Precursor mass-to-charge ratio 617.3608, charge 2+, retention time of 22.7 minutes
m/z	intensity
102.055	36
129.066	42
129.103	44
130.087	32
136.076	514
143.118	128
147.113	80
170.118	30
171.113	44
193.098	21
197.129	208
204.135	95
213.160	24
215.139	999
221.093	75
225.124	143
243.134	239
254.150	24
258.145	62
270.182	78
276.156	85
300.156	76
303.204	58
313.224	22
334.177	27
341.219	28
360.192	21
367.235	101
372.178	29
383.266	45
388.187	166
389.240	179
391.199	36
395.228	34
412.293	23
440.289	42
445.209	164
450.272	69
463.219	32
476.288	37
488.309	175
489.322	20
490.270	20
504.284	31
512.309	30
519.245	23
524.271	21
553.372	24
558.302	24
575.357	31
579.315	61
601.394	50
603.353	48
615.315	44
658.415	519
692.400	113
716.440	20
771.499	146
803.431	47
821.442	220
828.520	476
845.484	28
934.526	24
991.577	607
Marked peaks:
mz,ion
147.113,y1 +K
276.156,y2 +E
389.240,y3 +L
488.309,y4 +V
601.394,y5 +I
658.415,y6 +G
771.499,y7 +L
828.520,y8 +G
991.577,y9 +Y
243.134,b2 +EI
463.219,b4 +YG
845.484,b8
129.103,y1-H2O
130.087,y1-NH3
258.145,y2-H2O
225.124,b2-H2O
388.187,b3-H2O
445.209,b4-H2O
615.315,b6-H2O
102.055,a1
215.139,a2
143.118,internal GL-CO
171.113,internal GL
193.098,internal YG-CO
213.160,internal IV
221.093,internal YG
270.182,internal GIV
334.177,internal IYG
341.219,internal GLGI
383.266,internal LGIV
391.199,internal YGLG
136.076,Y immonium
Peptide call: EIYGLGIVLEK (0.99)
Mods: none | Calculated mass: 1232.7016 Da | Precursor mass error: +4.4 ppm | Share of listed intensity explained: 76%
Likely interfering peptide: ELGIELEFVGK (2+), giving y2 204.135, b3 300.156, y3 303.204, y4 450.272, y5 579.315, y6 692.400, y7 821.442, y8 934.526

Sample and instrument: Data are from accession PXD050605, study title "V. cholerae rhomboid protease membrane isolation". The sample material stems from Vibrio cholerae O1 biovar El Tor str. N16961. Proteins were proteolysed with trypsin. The instrument used was Orbitrap Fusion Lumos.